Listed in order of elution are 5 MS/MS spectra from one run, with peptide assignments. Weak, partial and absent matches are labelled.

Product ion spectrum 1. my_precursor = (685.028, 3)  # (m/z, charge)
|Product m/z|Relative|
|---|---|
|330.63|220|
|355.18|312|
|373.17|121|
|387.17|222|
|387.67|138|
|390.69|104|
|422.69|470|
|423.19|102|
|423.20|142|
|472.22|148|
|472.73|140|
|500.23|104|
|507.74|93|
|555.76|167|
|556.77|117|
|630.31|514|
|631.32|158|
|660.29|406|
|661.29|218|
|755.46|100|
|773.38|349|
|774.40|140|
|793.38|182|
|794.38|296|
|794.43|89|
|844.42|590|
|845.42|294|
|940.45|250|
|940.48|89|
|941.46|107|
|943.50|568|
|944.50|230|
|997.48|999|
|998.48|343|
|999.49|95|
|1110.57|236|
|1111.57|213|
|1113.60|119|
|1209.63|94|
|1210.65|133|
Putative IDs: {"N(deam)GRLAM(ox)IAVLGFYFQHAK": "85%"}
Molecular formula: C95H145N25O24S | Share of listed intensity explained: 78% | Cleavages seen: 9 of 17 | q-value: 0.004
Fragment annotation: y3 (355.18); y5 (630.31); y6 (793.38); y7 (940.45); y8 (997.48); y9 (1110.57); y9^2 (555.76); y10 (1209.63); b6 (660.29); b6^2 (330.63); b7 (773.38); b7^2 (387.17); b8 (844.42); b8^2 (422.69); b9 (943.50); b9^2 (472.22); b11 (1113.60); b7-H2O (755.46); y5+i (631.32); b6+i (661.29); b7+i (774.40); b8+i (845.42); b9+i (944.50); y8+i (998.48)

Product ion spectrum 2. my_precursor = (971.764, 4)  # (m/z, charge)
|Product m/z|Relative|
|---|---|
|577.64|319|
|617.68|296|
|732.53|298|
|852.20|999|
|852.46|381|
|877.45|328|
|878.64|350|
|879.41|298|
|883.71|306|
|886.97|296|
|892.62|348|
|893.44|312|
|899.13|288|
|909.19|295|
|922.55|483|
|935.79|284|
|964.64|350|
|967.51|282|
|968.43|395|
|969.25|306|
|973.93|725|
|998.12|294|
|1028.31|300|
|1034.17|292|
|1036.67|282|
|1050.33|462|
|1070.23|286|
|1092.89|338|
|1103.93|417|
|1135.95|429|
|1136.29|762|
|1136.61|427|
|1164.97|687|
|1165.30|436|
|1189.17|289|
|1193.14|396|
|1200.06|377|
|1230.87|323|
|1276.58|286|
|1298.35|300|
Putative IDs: {"VC(cam)LKPEGERVVGFHYVGPNAGEVTQGFALAVILGATK": "45%"}
Fragment annotation: y11 (1103.93); y30^3 (1034.17); b16^2 (935.79); b17^2 (964.64); b19^2 (1070.23); b25^3 (909.19); precursor-H2O^4 (967.51)

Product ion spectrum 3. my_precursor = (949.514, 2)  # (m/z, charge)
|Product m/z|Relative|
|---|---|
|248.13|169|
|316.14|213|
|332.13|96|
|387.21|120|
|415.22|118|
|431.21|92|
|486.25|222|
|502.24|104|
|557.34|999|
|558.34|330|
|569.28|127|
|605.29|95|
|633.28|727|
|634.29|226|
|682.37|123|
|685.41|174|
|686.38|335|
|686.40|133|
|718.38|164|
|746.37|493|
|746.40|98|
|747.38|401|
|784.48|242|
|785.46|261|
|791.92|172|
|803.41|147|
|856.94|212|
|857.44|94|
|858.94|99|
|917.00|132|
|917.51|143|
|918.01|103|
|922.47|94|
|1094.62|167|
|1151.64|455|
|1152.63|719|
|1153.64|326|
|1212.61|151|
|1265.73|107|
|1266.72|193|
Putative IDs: {"LAMVAM(ox)LGFYVQPLVTK at M+1": "70%", "LAMVAM(ox)LGFYVQ(deam)PLVTK": "15%"}
A deamidated peptide is hard to tell from a heavier isotope of the unmodified one.
Fragment annotation for the leading candidate: y2 (248.13); y5 (557.34); y6 (685.41); y7 (784.48); y9 (1094.62); y10 (1151.64); y14^2 (791.92); y15^2 (856.94); b3 (316.14); b4 (415.22); b5 (486.25); b6 (633.28); b7 (746.37); b8 (803.41); b11 (1212.61); b8-H2O (785.46); a4 (387.21); a6 (605.29); a7 (718.38); a9 (922.47); y5+i (558.34); b6+i (634.29)

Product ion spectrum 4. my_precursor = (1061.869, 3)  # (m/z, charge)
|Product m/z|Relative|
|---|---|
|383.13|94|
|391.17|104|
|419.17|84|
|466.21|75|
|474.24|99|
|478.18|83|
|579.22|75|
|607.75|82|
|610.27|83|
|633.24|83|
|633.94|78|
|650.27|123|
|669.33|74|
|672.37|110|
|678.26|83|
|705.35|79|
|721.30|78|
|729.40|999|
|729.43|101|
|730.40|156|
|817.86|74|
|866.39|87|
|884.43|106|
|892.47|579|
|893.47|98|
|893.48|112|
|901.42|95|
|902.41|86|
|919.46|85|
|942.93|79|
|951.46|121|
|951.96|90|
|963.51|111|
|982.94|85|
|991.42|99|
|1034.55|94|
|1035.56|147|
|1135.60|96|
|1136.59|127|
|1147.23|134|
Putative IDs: {"GAWYEAAQNAGIGVNEVAVFTAAYGVVEVAR at M+1": "50%", "GAWYEAAQNAGIGVN(deam)EVAVFTAAYGVVEVAR": "20%", "GAWYEAAQ(deam)NAGIGVNEVAVFTAAYGVVEVAR": "10%", "GAWYEAAQN(deam)AGIGVNEVAVFTAAYGVVEVAR": "5%"}
Fragment annotation for the leading candidate: y4 (474.24); y6 (672.37); y7 (729.40); y8 (892.47); y9 (963.51); y10 (1034.55); y11 (1135.60); b4 (478.18); b6 (678.26); b9 (991.42); b17^2 (866.39); b18^2 (901.42); b19^2 (951.46); a5 (579.22); a6 (650.27); a7 (721.30); y8+i (893.47)

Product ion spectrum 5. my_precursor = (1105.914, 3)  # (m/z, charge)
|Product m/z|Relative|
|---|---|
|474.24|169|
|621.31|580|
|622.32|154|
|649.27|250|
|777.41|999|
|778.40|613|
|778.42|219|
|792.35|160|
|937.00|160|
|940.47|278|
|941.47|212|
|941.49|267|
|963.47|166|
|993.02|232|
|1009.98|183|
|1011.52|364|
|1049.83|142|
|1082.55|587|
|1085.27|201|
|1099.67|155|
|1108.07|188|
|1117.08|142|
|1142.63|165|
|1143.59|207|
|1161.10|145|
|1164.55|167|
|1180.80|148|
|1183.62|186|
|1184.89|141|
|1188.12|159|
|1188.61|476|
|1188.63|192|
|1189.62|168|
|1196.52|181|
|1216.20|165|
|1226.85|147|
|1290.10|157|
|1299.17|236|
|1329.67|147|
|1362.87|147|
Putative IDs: {"GIWYEAAQNAGIGLKEVAIFTAAYGVFEVAR at M+1": "80%"}
Fragment annotation: y4 (474.24); y5 (621.31); y7 (777.41); y8 (940.47); y9 (1011.52); y10 (1082.55); y11 (1183.62); b5 (649.27); b21^2 (1117.08); b23^2 (1188.61); b21-H2O^2 (1108.07); b19^2 or y18^2 (993.02); b22-H2O^2 or b11-H2O (1143.59); precursor-H2O^3 (1099.67); y5+i (622.32); y7+i (778.40); y8+i (941.47)

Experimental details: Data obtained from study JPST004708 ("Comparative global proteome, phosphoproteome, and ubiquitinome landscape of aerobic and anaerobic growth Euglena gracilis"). The biological source of the sample is Euglena gracilis. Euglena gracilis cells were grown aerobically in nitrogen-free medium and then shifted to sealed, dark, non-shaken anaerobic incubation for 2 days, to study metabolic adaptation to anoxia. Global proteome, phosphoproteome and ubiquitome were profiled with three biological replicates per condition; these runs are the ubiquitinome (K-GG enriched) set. Guanidine lysis, reduction/alkylation, methanol/chloroform precipitation, Trypsin/Lys-C digestion; K-epsilon-GG peptide immunoaffinity enrichment; nanoElute 2 LC with timsTOF HT, 60 min DDA, FragPipe search. Conditions of this sample: strain: NIES-48; material: cells; treatment: aerobic; medium: nitrogen-free modified Cramer-Myers medium pH 3.5; extract: K-epsilon-GG ubiquitin remnant peptide enrichment; method: timsTOF HT, 60 min gradient, DDA. Cleaved with trypsin. Fragments were measured at unit resolution, so match them within 0.5 m/z.